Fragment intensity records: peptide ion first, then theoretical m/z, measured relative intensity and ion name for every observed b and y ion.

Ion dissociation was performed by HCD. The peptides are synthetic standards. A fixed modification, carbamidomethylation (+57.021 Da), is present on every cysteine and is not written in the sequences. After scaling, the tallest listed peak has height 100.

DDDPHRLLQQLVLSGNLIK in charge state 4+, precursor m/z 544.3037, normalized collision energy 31
  147.113[8%] = y1
  260.197[4%] = y2
  372.734[7%] = y7(2+)
  406.867[7%] = b10(3+)
  444.562[3%] = b11(3+)
  545.767[16%] = b9(2+)
  609.797[100%] = b10(2+)
  631.377[52%] = y6
  666.339[63%] = b11(2+)
  715.873[10%] = b12(2+)
  744.461[70%] = y7
  772.415[6%] = b13(2+)
  843.530[9%] = y8
  956.614[5%] = y9
  1090.528[4%] = b9

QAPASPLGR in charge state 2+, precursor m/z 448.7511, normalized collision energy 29
  175.119[14%] = y1
  200.103[18%] = b2
  232.140[4%] = y2
  297.156[3%] = b3
  349.203[81%] = y7(2+)
  384.722[3%] = y8(2+)
  442.277[35%] = y4
  529.309[26%] = y5
  600.346[19%] = y6
  697.399[100%] = y7

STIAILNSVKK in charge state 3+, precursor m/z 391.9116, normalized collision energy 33
  147.113[37%] = y1
  189.087[32%] = b2
  231.158[2%] = y4(2+)
  275.208[39%] = y2
  288.179[2%] = y5(2+)
  302.171[5%] = b3
  344.721[7%] = y6(2+)
  373.208[9%] = b4
  374.276[10%] = y3
  401.263[13%] = y7(2+)
  436.782[9%] = y8(2+)
  461.308[22%] = y4
  575.351[60%] = y5
  688.435[100%] = y6
  801.519[28%] = y7
  872.556[35%] = y8

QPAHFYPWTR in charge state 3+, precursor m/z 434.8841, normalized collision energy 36
  175.119[34%] = y1
  226.119[1%] = b2
  276.167[26%] = y2
  280.153[14%] = y4(2+)
  435.219[3%] = y6(2+)
  462.246[47%] = y3
  559.299[100%] = y4
  722.362[12%] = y5
  869.430[11%] = y6

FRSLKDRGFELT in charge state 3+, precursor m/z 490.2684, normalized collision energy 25
  120.066[34%] = y1
  233.150[5%] = y2
  304.177[1%] = b2
  316.698[1%] = b5(2+)
  374.211[1%] = b6(2+)
  391.209[1%] = b3
  452.262[1%] = b7(2+)
  480.772[1%] = b8(2+)
  504.293[1%] = b4
  554.307[3%] = b9(2+)
  583.314[1%] = y10(2+)
  618.828[80%] = b10(2+)
  632.388[1%] = b5
  661.365[18%] = y11(2+)
  675.370[100%] = b11(2+)
  722.383[1%] = y6
  747.415[1%] = b6
  837.410[1%] = y7

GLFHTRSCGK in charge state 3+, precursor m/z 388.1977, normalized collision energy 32
  147.113[10%] = y1
  171.113[14%] = b2
  204.134[6%] = y2
  304.153[2%] = y5(2+)
  354.677[25%] = y6(2+)
  364.165[4%] = y3
  423.206[99%] = y7(2+)
  451.197[4%] = y4
  480.229[3%] = b8(2+)
  496.740[100%] = y8(2+)
  607.298[7%] = y5
  708.346[46%] = y6
  845.405[5%] = y7

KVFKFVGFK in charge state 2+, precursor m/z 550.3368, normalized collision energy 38
  147.113[80%] = y1
  228.171[13%] = b2
  294.181[31%] = y2
  299.173[4%] = y5(2+)
  351.203[82%] = y3
  363.221[2%] = y6(2+)
  375.239[29%] = b3
  436.755[6%] = y7(2+)
  450.271[74%] = y4
  477.284[4%] = b8(2+)
  486.289[6%] = y8(2+)
  503.334[7%] = b4
  597.340[85%] = y5
  650.402[5%] = b5
  725.434[44%] = y6
  749.471[3%] = b6
  806.492[5%] = b7
  872.503[100%] = y7
  953.561[5%] = b8
  971.571[36%] = y8

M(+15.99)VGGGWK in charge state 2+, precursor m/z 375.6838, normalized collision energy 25
  147.113[31%] = y1
  247.111[13%] = b2
  333.192[6%] = y2
  390.214[8%] = y3
  447.235[5%] = y4
  504.257[100%] = y5
  603.325[20%] = y6

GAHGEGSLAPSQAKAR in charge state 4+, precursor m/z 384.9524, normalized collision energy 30
  175.119[5%] = y1
  246.156[3%] = y2
  253.149[14%] = y7(3+)
  266.125[7%] = b3
  287.177[2%] = y5(2+)
  330.693[18%] = y6(2+)
  374.251[6%] = y3
  379.219[100%] = y7(2+)
  414.738[32%] = y8(2+)
  445.288[23%] = y4
  452.189[4%] = b5
  509.210[6%] = b6
  573.347[13%] = y5
  596.242[21%] = b7
  660.379[40%] = y6
  709.326[14%] = b8
  757.432[6%] = y7

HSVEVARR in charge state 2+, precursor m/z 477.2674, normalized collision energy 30
  175.119[100%] = y1
  225.098[52%] = b2
  408.738[18%] = y7(2+)
  453.209[9%] = b4
  501.326[7%] = y4
  630.368[19%] = y5
  729.437[27%] = y6
  779.416[47%] = b7
  816.469[34%] = y7